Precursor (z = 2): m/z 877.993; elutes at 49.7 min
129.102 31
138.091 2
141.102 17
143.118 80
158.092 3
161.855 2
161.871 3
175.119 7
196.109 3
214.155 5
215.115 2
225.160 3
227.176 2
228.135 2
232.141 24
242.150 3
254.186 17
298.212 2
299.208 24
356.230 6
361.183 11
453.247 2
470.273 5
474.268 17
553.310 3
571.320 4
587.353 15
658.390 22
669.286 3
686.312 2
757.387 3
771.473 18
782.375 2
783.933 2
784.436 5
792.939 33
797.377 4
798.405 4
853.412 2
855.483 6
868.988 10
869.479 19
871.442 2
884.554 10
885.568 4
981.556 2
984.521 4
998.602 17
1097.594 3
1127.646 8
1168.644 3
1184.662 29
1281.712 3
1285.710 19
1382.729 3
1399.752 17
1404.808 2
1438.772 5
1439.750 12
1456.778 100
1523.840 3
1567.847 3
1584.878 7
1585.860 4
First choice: [+57.0215]-LKGNTGENLLALLEGR
Estimated confidence: likely, 70%
Other contenders: n/a
Ions assigned:
175.119 → y(1)
232.141 → y(2)
361.183 → y(3)
474.268 → y(4)
587.353 → y(5)
658.390 → y(6)
771.473 → y(7)
884.554 → y(8)
998.602 → y(9)
1127.646 → y(10)
1184.662 → y(11)
1285.710 → y(12)
1399.752 → y(13)
1456.778 → y(14)
1584.878 → y(15)
792.939 → y(15)^2
299.208 → b(2)
356.230 → b(3)
470.273 → b(4)
571.320 → b(5)
757.387 → b(7)
984.521 → b(9)
1097.594 → b(10)
1168.644 → b(11)
1281.712 → b(12)
1523.840 → b(14)
158.092 → y(1)-17
215.115 → y(2)-17
1382.729 → y(13)-17
1438.772 → y(14)-18
1439.750 → y(14)-17
1567.847 → y(15)-17
783.933 → y(15)-18^2
453.247 → b(4)-17
553.310 → b(5)-18
853.412 → b(8)-18
143.118 → a(1)
868.988 → parent-18^2
869.479 → parent-17^2
227.176 → internal LL
228.135 → internal NL
298.212 → internal LLA

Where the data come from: Recorded for this sample: method: data-dependent acquisition. Proteolysis was carried out with trypsin. Fragmentation type: HCD.